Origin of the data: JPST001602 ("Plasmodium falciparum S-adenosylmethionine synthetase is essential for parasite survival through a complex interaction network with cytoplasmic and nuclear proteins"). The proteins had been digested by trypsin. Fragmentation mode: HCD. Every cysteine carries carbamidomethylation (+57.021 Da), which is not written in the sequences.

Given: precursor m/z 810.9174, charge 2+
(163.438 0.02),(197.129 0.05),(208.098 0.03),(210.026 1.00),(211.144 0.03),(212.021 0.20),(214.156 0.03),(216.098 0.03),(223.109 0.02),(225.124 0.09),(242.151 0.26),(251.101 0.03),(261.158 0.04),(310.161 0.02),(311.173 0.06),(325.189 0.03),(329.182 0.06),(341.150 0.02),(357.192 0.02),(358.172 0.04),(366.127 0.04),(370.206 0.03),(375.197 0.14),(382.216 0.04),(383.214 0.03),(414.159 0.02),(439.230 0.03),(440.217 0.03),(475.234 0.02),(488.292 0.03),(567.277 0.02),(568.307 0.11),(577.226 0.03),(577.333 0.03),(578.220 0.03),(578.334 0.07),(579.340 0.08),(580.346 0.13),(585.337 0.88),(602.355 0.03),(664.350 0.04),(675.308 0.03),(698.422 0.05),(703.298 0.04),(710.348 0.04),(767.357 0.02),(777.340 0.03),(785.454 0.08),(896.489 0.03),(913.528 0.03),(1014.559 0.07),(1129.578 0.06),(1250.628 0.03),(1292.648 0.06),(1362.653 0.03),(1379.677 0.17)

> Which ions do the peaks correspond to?
261.158 y2+, 375.197 y3+, 488.292 y4+, 585.337 y5+, 698.422 y6+, 785.454 y7+, 913.528 y8+, 1014.559 y9+, 1129.578 y10+, 1292.648 y11+, 1379.677 y12+, 242.151 b2+, 329.182 b3+, 357.192 y3-H2O+, 358.172 y3-NH3+, 568.307 y5-NH3+, 896.489 y8-NH3+, 1362.653 y12-NH3+, 225.124 b2-NH3+, 311.173 b3-H2O+, 214.156 a2+, 211.144 int IP, 216.098 int QS, 223.109 int SY-CO, 251.101 int SY, 325.189 int PIN, 439.230 int PINN

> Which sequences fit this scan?
IQSYDTQSIPINNK (confidence 99%)

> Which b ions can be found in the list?
b2 and b3.